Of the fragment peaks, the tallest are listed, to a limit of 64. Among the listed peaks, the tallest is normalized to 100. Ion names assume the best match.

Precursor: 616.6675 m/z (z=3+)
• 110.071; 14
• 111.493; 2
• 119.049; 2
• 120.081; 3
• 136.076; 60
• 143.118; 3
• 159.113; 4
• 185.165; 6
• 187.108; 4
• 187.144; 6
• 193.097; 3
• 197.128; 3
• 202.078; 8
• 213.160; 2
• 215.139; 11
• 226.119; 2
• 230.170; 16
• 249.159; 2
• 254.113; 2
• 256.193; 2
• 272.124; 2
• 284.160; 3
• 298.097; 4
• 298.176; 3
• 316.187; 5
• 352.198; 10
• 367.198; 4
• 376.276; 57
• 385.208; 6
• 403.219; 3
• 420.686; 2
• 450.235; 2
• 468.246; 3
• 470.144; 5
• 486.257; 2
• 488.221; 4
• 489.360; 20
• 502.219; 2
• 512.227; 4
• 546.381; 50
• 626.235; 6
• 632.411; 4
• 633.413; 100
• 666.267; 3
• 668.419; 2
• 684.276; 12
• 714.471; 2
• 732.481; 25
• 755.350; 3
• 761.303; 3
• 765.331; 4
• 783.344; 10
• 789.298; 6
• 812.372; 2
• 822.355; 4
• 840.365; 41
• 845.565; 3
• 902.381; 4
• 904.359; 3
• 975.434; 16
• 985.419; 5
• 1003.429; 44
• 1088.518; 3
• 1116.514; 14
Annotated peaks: 110.071 = H immonium | 136.076 = Y immonium | 159.113 = internal-VS-CO | 185.165 = internal-LV-CO | 187.108 = internal-VS | 187.144 = a_2 | 197.128 = b_2-H2O | 213.160 = internal-LV | 215.139 = b_2 | 230.170 = whole tag | 272.124 = internal-GDV | 298.097 = internal-HC(+57.02) | 352.198 = b_3 | 376.276 = y_1 | 420.686 = b_8 2+ | 470.144 = internal-HC(+57.02)GD | 489.360 = y_2 | 502.219 = b_9 2+ | 512.227 = b_4 | 546.381 = y_3 | 633.413 = y_4 | 666.267 = b_6-H2O | 684.276 = b_6 | 714.471 = y_5-H2O | 732.481 = y_5 | 755.350 = a_7 | 765.331 = b_7-H2O | 783.344 = b_7 | 812.372 = a_8 | 822.355 = b_8-H2O | 840.365 = b_8 | 845.565 = y_6 | 975.434 = a_9 | 985.419 = b_9-H2O | 1003.429 = b_9 | 1088.518 = a_10 | 1116.514 = b_10
Interpretation: TIHC(+57.02)GDVGYLVSGIK(+229.16) [very high, 99%]
Error: -0.4 ppm
Intensity explained: 86%
Protein match: Elongation factor 4 (lepA, A0A411DS79)
Protein positions: 248-262
Precursor neutral mass: 1846.981 Da
Residues the ladder does not order: T1-I2, G5-D6

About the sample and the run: Species sampled: Chryseobacterium sp. P567. Conditions of this sample: strain: WX1; material: cells; time: 24 h; medium: doxycycline degradation medium. Proteins were cut into peptides with trypsin. Fragmentation: HCD; instrument: Orbitrap Exploris 480.